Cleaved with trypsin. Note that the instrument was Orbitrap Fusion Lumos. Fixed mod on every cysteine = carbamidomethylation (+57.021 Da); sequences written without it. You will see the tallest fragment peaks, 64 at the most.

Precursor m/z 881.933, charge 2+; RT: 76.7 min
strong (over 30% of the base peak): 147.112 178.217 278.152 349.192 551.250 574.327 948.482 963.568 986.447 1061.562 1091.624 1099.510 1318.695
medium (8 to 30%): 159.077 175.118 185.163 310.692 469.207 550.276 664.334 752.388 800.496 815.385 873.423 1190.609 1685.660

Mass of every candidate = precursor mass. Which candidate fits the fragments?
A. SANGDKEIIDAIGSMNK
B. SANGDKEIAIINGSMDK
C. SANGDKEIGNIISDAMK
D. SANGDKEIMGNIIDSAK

Best fit: C

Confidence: 0.99
What each peak is: 147.112 [y1+], 159.077 [b2+], 278.152 [y2+], 349.192 [y3+], 550.276 [b11++], 551.250 [y5+], 664.334 [y6+], 815.385 [b8+], 873.423 [precursor-NH3++], 948.482 [y9+], 986.447 [b10+], 1061.562 [y10+], 1190.609 [y11+], 1318.695 [y12+]